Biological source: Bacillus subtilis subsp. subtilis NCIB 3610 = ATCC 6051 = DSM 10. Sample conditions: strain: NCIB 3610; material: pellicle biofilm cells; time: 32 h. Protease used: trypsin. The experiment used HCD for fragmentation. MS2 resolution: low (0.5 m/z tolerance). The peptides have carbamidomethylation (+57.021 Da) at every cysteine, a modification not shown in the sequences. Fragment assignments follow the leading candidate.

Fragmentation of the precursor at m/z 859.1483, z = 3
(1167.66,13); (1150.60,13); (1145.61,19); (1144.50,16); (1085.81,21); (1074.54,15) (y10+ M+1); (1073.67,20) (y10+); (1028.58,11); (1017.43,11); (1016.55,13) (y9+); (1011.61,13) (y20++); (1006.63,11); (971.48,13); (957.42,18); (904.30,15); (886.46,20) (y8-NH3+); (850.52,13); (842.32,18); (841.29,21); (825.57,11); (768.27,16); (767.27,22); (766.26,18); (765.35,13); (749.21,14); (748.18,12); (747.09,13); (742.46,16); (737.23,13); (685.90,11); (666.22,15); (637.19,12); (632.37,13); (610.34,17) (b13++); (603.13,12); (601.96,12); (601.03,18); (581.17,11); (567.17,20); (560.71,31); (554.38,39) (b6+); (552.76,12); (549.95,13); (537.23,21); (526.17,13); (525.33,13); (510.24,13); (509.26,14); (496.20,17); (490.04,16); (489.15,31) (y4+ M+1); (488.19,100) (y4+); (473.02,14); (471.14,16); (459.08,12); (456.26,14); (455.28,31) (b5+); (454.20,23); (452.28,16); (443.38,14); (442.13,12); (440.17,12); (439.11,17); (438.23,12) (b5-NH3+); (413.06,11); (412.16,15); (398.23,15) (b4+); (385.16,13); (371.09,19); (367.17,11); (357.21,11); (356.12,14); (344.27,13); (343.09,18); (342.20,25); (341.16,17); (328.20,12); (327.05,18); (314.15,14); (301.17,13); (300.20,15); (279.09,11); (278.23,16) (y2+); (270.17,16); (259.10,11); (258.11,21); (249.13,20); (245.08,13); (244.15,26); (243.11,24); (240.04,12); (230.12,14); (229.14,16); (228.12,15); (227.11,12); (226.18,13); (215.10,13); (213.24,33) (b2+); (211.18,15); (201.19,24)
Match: LVNAGVPVGNQAVVLAGINDSVPIMK (fairly high, 90%)
Modifications: none; Error: +1.1 ppm; Cleavages seen: 9 of 25; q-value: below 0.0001; Neutral mass: 2574.423 Da